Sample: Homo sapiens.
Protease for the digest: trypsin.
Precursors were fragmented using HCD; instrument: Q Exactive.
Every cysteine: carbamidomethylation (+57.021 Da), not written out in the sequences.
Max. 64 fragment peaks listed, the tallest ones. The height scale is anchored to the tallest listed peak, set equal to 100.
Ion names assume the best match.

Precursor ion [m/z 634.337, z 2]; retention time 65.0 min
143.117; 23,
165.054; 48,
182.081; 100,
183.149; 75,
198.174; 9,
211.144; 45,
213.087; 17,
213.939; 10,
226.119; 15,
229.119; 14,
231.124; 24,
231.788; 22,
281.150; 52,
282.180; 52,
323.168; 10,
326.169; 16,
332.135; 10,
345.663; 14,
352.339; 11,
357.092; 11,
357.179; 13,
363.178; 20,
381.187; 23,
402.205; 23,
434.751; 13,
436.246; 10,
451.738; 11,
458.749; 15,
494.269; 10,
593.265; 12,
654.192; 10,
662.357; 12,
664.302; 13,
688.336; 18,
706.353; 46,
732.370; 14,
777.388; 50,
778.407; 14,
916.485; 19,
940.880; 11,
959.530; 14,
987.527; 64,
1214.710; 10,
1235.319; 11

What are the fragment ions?
182.081 y1 +Y, 281.150 y2 +V, 381.187 b3 +DKH, 593.265 b5 +PD, 706.353 b6 +L, 402.205 b7^2+ +P, 916.485 b8 +L, 458.749 b8^2+, 987.527 b9 +A, 494.269 b9^2+, 226.119 b2-H2O, 363.178 b3-H2O, 688.336 b6-H2O, 959.530 a9, 183.149 int. LP-CO, 211.144 int. LP, 213.087 int. PD, 229.119 int. DL, 282.180 int. PLA, 326.169 int. PDL

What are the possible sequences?
DKHPDLPLAVY
Reliability: 99%